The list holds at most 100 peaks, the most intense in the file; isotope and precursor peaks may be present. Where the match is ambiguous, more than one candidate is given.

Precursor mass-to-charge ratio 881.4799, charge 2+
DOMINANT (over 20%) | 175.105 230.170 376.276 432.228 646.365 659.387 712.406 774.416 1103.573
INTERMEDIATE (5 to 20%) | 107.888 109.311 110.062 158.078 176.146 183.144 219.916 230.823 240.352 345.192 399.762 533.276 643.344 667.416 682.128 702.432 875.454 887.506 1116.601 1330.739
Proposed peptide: [+229.1629]-SDTLQITDLGVSGAR
Confidence: fairly high
Alternatives: none close
Chemical formula: C71[13C]4H129N20[15N]O27; Error: -1.1 ppm; Intensity explained: 61%; Bond coverage: 6 of 14; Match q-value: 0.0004; Protein match: Microtubule-associated protein 2 (MAP2, P11137); Residues: 1252-1266; Residues whose order the peaks leave open: S1-D2, T7-D8, L9-R15
Explained peaks: 659.39 y7, 875.45 y9, 1116.60 y11, 1330.74 y13, 432.23 b2, 533.28 b3, 646.37 b4, 774.42 b5, 887.51 b6, 1103.57 b8, 230.17 tag ion

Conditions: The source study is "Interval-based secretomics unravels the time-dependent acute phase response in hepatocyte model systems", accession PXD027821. Source species: Homo sapiens. The sample: material: secretome (cell culture supernatant). Digestion enzyme: trypsin. Spectrometer: Q Exactive.